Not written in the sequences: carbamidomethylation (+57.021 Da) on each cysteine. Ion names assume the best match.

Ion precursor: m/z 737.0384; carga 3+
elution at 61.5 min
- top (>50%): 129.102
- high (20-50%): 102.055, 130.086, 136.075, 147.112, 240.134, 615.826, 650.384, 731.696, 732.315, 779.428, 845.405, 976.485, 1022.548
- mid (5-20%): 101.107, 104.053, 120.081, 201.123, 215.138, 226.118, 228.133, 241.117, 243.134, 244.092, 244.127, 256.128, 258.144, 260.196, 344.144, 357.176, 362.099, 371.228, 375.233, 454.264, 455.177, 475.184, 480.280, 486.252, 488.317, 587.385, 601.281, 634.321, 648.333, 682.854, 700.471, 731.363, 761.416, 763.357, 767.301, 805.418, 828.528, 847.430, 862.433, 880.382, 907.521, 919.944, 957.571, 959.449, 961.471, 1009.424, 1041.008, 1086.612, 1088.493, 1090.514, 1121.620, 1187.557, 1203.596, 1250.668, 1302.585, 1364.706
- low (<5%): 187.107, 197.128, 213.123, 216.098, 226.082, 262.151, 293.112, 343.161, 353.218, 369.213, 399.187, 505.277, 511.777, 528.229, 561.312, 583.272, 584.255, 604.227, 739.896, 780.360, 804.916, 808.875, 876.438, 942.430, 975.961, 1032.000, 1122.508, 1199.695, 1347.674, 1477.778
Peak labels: 147.112 -> y1, 260.196 -> y2, 480.280 -> y4, 650.384 -> y6, 779.428 -> y7, 907.521 -> y8, 454.264 -> y8(2+), 1022.548 -> y9, 511.777 -> y9(2+), 1121.620 -> y10, 561.312 -> y10(2+), 1250.668 -> y11, 1364.706 -> y12, 682.854 -> y12(2+), 1477.778 -> y13, 804.916 -> y14(2+), 862.433 -> y15(2+), 919.944 -> y16(2+), 976.485 -> y17(2+), 1041.008 -> y18(2+), 258.144 -> b2, 371.228 -> b3, 486.252 -> b4, 601.281 -> b5, 732.315 -> b6, 845.405 -> b7, 959.449 -> b8, 1088.493 -> b9, 1187.557 -> b10, 1302.585 -> b11, 780.360 -> b13(2+), 808.875 -> b14(2+), 1032.000 -> b18(2+), 129.102 -> y1-H2O, 130.086 -> y1-NH3, 761.416 -> y7-H2O, 1347.674 -> y12-NH3, 240.134 -> b2-H2O, 241.117 -> b2-NH3, 353.218 -> b3-H2O, 583.272 -> b5-H2O, 584.255 -> b5-NH3, 101.107 -> a1, 731.363 -> precursor-NH3(3+), 215.138 -> internal EL-CO, 216.098 -> internal NE-CO, 226.082 -> internal NE-H2O, 228.133 -> internal IN, 243.134 -> internal EL, 244.092 -> internal NE, 244.127 -> internal DK, 343.161 -> internal NEV, 344.144 -> internal LDD, 357.176 -> internal INE, 362.099 -> internal DDM, 475.184 -> internal LDDM, 102.055 -> immonium E, 104.053 -> immonium M, 136.075 -> immonium Y, 731.696 -> precursor-NH3(3+) 13C, 805.418 -> y14(2+) 13C
Call: KELDDMINEVDKEGLGYIK [near certain]
Elemental formula: C96H157N23O34S; Mass error: -2.3 ppm; Intensity explained: 72%; Cleavages seen: 17 of 18; Protein match: Calmodulin-like protein 12 (LOC116305655, A0A6P8IVY0); Measured neutral mass: 2208.093 Da; Residues whose order the peaks leave open: G16-Y17
Likely interfering peptide: KFESDCIELENNVENLMK, 3+, precursor 738.01. Ions: 505.277 -> y4, 634.321 -> y5, 767.301 -> b6, 847.430 -> y7, 880.382 -> b7, 961.471 -> y8, 1009.424 -> b8, 1090.514 -> y9, 1122.508 -> b9, 1203.596 -> y10

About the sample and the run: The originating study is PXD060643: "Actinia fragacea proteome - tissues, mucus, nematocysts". The sample derives from Actinia fragacea. The proteins had been digested by trypsin. Spectrometer: Q Exactive HF.